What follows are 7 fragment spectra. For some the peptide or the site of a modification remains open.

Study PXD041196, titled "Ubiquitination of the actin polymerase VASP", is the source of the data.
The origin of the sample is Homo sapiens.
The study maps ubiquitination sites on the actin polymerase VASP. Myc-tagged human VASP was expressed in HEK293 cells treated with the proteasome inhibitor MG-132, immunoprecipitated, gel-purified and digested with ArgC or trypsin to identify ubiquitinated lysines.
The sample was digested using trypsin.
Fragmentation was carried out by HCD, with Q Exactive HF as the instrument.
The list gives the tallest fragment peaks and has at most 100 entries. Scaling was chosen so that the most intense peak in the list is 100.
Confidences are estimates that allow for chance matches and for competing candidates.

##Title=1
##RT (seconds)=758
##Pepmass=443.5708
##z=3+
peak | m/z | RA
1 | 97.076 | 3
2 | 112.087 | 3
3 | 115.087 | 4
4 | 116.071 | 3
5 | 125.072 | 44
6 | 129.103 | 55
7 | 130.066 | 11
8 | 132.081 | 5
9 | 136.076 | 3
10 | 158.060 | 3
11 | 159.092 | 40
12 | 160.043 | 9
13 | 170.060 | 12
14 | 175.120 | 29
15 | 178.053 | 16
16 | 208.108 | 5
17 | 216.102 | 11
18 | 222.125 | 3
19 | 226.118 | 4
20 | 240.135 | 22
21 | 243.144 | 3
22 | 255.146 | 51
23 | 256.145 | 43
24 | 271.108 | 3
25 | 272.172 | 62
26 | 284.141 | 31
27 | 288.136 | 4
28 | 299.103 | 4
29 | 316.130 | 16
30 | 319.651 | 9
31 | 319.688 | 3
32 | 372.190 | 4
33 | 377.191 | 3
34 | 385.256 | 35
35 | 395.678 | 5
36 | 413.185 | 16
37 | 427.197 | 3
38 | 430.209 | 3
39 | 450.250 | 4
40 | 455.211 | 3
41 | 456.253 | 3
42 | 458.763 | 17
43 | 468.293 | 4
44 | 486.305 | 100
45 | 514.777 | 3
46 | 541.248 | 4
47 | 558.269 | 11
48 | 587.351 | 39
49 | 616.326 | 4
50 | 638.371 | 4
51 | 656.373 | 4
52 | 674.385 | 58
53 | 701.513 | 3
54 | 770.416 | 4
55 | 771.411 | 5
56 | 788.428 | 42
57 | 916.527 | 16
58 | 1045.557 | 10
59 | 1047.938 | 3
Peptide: PWEKNSTTLPR (0.99)
Fragment ions:
- 112.09: R-NH3 immonium
- 159.09: W immonium
- 175.12: y1
- 243.14: internal-KN
- 255.15: y2-NH3
- 256.15: a2
- 272.17: y2
- 284.14: b2
- 288.14: internal-WE-CO
- 316.13: internal-WE
- 319.65: b5-NH3 2+
- 372.19: internal-EKN
- 385.26: y3
- 413.19: b3
- 450.25: y8-NH3 2+
- 458.76: y8 2+
- 468.29: y4-H2O
- 486.31: y4
- 514.78: y9-NH3 2+
- 558.27: internal-WEKN
- 587.35: y5
- 616.33: y10 2+
- 656.37: y6-H2O
- 674.39: y6
- 770.42: y7-H2O
- 771.41: y7-NH3
- 788.43: y7
- 916.53: y8
- 1045.56: y9

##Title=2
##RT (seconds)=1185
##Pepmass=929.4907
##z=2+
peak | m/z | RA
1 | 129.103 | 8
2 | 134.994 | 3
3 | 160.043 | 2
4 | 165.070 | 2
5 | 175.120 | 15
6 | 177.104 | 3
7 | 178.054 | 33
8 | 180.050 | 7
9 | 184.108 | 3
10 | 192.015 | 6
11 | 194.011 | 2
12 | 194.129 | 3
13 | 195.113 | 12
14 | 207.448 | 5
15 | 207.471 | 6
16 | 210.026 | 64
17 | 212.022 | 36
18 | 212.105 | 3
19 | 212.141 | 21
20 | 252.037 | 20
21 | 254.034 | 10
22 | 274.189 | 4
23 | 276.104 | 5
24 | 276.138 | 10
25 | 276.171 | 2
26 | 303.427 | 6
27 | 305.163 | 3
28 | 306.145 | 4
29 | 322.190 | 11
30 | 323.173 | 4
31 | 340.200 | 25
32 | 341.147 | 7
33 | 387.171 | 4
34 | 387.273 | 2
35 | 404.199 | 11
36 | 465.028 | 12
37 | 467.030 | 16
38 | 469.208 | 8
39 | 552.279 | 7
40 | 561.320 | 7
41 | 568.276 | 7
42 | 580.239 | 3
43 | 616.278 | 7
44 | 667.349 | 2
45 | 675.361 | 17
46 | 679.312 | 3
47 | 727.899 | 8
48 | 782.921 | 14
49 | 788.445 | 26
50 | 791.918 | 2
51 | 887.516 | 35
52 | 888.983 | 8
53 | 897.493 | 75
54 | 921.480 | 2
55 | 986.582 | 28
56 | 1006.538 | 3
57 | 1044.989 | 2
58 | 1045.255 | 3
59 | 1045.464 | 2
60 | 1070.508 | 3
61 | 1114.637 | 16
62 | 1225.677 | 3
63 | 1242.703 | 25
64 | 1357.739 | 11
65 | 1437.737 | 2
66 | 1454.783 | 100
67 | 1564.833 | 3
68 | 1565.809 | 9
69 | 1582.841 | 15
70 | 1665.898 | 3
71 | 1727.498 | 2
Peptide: KM(+15.99)QPDQQVVINCAIVR (0.99)
Fragment ions:
- 175.12: y1
- 212.14: b2-CH4SO
- 274.19: y2
- 276.10: internal-M(+15.99)Q
- 276.14: b2
- 340.20: b3-CH4SO
- 341.15: internal-QPD
- 387.17: b3-NH3
- 387.27: y3
- 404.20: b3
- 469.21: internal-QPDQ
- 552.28: b5-CH4SO
- 561.32: y5
- 568.28: internal-PDQQV
- 616.28: b5
- 675.36: y6
- 727.90: y13 2+
- 782.92: y14-H2O 2+
- 788.45: y7
- 791.92: y14 2+
- 887.52: y8
- 897.49: precursor-CH4SO 2+
- 986.58: y9
- 1006.54: b9-CH4SO
- 1114.64: y10
- 1225.68: y11-NH3
- 1242.70: y11
- 1357.74: y12
- 1454.78: y13
- 1564.83: y14-H2O
- 1565.81: y14-NH3
- 1582.84: y14

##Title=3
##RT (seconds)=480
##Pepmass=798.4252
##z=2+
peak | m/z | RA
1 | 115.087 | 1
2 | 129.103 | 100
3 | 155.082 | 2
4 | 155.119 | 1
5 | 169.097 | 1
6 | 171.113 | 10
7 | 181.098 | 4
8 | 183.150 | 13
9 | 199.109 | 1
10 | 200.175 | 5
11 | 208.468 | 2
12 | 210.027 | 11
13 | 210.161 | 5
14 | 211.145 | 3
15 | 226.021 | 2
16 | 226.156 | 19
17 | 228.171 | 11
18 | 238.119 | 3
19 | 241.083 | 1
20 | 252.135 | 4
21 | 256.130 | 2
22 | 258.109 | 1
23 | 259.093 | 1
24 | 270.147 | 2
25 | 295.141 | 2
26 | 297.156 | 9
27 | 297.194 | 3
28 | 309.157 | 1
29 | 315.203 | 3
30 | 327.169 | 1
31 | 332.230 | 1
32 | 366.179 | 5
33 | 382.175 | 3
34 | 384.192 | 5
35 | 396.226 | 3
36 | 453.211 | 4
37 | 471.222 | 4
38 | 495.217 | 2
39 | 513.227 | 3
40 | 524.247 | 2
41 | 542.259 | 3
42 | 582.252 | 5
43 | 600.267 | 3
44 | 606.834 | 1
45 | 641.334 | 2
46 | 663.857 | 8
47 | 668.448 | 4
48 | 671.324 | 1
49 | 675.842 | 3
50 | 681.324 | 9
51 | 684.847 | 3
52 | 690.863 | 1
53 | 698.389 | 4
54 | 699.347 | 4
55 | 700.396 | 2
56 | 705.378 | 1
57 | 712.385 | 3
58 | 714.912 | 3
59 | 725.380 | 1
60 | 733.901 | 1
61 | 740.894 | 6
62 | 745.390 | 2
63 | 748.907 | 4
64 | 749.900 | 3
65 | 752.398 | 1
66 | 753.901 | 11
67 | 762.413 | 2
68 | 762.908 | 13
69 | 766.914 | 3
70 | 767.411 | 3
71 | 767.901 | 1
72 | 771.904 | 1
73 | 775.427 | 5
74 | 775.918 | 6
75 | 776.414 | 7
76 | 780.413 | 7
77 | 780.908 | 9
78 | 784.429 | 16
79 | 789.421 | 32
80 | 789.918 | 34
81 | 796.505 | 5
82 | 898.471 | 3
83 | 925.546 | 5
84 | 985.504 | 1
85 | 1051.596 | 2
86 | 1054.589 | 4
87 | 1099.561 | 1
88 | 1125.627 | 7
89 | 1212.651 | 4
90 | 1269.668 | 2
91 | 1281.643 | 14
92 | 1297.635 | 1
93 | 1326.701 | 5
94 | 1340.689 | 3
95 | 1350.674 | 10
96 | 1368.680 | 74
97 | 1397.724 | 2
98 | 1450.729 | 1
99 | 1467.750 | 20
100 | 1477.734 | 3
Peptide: no peptide assigned

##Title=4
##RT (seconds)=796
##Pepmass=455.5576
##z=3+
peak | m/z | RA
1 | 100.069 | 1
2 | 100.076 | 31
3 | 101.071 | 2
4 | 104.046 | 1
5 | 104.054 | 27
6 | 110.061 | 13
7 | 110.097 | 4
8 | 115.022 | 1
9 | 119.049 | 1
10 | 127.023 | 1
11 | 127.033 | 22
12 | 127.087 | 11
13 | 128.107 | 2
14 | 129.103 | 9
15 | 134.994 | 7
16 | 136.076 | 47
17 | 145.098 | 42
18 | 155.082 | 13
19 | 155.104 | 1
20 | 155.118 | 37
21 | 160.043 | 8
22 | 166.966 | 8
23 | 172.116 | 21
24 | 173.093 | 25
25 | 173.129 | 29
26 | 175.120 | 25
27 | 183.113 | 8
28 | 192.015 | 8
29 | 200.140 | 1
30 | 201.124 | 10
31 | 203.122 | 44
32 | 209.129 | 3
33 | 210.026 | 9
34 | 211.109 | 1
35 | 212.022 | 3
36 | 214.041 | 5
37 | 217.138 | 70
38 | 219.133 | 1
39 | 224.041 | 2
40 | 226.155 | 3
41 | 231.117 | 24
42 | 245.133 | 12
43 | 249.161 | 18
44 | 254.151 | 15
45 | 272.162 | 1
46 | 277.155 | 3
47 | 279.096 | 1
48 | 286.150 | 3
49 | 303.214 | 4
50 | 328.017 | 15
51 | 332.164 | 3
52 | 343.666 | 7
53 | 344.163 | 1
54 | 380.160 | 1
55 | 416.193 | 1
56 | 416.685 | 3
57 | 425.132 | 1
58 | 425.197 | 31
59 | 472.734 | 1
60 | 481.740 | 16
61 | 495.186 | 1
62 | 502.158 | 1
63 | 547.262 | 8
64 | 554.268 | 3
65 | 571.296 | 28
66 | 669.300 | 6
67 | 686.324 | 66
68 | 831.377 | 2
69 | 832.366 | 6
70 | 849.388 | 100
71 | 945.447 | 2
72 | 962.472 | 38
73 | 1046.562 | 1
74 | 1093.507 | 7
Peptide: ATVMLYDD(-18.01)GNKR (0.85); something unlisted (0.15)
Fragment ions:
- 104.05: M immonium
- 136.08: Y immonium
- 145.10: a2
- 155.08: b2-H2O
- 173.09: b2
- 173.13: internal-TV-CO
- 175.12: y1
- 183.11: internal-TV-H2O
- 201.12: internal-TV
- 203.12: internal-VM-CO
- 217.14: internal-ML-CO
- 231.12: internal-VM
- 245.13: internal-ML
- 249.16: internal-LY-CO
- 254.15: b3-H2O
- 272.16: b3
- 277.16: internal-LY
- 279.10: internal-YD
- 286.15: y5 2+
- 303.21: y2
- 332.16: internal-TVM
- 343.67: y6 2+
- 416.19: y7-H2O 2+
- 416.69: y7-NH3 2+
- 425.20: y7 2+
- 472.73: y8-H2O 2+
- 481.74: y8 2+
- 547.26: y9 2+
- 554.27: y5-NH3
- 571.30: y5
- 669.30: y6-NH3
- 686.32: y6
- 831.38: y7-H2O
- 832.37: y7-NH3
- 849.39: y7
- 945.45: y8-NH3
- 962.47: y8
- 1093.51: y9

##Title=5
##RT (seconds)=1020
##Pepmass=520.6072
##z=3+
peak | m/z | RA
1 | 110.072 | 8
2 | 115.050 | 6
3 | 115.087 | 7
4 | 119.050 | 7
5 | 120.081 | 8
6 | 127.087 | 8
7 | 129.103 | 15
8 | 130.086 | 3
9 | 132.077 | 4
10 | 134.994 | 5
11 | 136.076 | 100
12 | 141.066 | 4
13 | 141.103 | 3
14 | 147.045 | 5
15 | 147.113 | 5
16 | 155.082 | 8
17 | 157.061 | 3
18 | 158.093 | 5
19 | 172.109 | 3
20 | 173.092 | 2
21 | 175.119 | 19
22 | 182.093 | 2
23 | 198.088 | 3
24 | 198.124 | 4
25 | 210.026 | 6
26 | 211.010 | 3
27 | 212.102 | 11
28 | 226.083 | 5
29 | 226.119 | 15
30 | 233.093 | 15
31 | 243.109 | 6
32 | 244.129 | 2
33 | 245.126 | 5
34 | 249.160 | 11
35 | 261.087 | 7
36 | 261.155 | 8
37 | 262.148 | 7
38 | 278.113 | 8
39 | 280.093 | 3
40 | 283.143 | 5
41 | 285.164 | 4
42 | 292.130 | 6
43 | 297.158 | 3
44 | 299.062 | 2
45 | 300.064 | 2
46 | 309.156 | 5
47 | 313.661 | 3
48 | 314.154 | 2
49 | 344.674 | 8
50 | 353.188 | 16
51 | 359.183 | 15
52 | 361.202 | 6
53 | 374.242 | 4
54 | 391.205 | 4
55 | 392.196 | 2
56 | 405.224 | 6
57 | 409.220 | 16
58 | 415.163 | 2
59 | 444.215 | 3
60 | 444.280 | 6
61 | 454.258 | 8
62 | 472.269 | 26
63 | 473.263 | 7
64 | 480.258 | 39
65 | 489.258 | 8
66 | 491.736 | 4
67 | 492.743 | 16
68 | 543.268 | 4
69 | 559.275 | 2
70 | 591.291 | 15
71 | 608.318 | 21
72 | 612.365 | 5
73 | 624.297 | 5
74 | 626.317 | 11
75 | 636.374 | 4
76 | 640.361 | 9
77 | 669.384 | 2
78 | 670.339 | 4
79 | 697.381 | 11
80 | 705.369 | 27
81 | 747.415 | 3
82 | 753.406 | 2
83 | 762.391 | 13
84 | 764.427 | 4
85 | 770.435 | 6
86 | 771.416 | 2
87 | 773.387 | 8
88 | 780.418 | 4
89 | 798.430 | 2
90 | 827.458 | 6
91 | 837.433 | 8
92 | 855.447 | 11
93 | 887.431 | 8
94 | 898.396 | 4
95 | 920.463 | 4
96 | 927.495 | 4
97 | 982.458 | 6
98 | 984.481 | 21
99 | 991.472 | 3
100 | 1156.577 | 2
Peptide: RW(+15.99)LPAGTGPQAFSR (0.75); something unlisted (0.25)
Fragment ions:
- 120.08: F immonium
- 158.09: y1-NH3
- 175.12: y1
- 226.12: internal-PAG
- 245.13: y2-NH3
- 262.15: y2
- 283.14: internal-GPQ
- 285.16: b4 2+
- 297.16: internal-PQA
- 344.67: y6-NH3 2+
- 353.19: y6 2+
- 359.18: b2
- 391.21: y3-H2O
- 392.20: y3-NH3
- 409.22: y3
- 444.28: a3
- 454.26: b3-H2O
- 472.27: b3
- 480.26: y4
- 591.29: y5-NH3
- 608.32: y5
- 612.37: a5
- 640.36: b5
- 669.38: a6
- 697.38: b6
- 705.37: y6
- 762.39: y7
- 770.44: a7
- 780.42: b7-H2O
- 798.43: b7
- 827.46: a8
- 837.43: b8-H2O
- 855.45: b8
- 920.46: y9

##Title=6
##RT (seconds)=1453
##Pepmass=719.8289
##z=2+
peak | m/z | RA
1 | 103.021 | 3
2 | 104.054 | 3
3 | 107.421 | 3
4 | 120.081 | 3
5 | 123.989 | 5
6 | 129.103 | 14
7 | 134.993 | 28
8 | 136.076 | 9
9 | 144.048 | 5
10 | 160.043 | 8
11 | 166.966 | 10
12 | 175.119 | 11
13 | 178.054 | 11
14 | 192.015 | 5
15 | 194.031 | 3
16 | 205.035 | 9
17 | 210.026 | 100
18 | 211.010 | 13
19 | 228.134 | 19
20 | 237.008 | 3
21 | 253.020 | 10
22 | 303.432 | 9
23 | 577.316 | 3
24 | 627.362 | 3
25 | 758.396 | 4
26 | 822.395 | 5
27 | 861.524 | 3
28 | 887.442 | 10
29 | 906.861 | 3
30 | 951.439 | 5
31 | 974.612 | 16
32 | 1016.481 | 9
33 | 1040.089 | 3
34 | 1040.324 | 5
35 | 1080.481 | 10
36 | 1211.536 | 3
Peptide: GGLMEEMNAM(+15.99)LAR (0.90); GGLMEEM(+15.99)NAMLAR (0.10)
The doubt is over which residue is modified.
Fragment ions for the first candidate:
- 104.05: M immonium
- 175.12: y1
- 228.13: b3
- 577.32: y5
- 758.40: y7-CH4SO
- 822.40: y7
- 887.44: y8-CH4SO
- 951.44: y8
- 1016.48: y9-CH4SO
- 1080.48: y9
- 1211.54: y10

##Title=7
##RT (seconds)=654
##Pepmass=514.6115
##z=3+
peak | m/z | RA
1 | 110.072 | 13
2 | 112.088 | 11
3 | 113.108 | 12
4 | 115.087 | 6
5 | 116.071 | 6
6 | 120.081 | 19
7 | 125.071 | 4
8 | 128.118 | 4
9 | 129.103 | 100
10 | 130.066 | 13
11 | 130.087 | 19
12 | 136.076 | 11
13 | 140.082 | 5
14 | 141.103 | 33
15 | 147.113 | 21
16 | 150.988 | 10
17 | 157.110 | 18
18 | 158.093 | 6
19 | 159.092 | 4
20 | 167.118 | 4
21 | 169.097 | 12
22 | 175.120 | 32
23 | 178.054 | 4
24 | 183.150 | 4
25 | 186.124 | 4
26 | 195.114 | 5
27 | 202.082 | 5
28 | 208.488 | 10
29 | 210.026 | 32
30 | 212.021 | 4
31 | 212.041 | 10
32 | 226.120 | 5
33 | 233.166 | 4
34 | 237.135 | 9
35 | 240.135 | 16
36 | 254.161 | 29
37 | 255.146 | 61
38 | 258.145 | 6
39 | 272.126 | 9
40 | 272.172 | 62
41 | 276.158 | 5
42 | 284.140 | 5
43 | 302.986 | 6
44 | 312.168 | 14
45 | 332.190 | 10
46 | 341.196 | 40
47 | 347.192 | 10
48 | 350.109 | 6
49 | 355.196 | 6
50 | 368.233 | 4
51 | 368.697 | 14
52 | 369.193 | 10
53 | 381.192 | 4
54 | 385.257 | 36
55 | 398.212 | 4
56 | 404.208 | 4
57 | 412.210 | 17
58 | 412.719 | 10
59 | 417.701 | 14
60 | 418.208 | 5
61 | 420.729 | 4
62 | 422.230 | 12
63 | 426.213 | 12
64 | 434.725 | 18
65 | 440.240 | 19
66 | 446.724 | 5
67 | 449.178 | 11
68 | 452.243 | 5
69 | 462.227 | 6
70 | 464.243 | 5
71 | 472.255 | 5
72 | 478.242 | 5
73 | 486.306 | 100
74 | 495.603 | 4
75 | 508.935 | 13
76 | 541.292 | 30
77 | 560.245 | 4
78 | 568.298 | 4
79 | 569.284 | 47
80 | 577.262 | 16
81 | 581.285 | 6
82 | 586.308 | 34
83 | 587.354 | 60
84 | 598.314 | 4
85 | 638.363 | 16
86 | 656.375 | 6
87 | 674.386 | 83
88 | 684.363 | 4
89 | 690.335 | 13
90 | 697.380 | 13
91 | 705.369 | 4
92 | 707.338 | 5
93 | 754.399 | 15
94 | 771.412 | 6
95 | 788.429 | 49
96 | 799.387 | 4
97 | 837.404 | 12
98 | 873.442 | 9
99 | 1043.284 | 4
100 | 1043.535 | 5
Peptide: RPWEK(+57.02)NSTTLPR (0.75); something unlisted (0.25)
Fragment ions:
- 112.09: R-NH3 immonium
- 157.11: y1-H2O
- 158.09: y1-NH3
- 159.09: W immonium
- 175.12: y1
- 202.08: internal-NS
- 237.14: b2-NH3
- 254.16: b2
- 255.15: y2-NH3
- 272.17: y2
- 284.14: internal-PW
- 368.23: y3-NH3
- 368.70: b5-H2O 2+
- 369.19: b5-NH3 2+
- 385.26: y3
- 422.23: b3-H2O
- 426.21: b6-NH3 2+
- 434.73: b6 2+
- 440.24: b3
- 478.24: b7 2+
- 486.31: y4
- 508.94: precursor-NH3 3+
- 541.29: a4
- 569.28: b4
- 587.35: y5
- 656.38: y6-H2O
- 674.39: y6
- 684.36: b11 2+
- 754.40: b5
- 771.41: precursor 2+
- 788.43: y7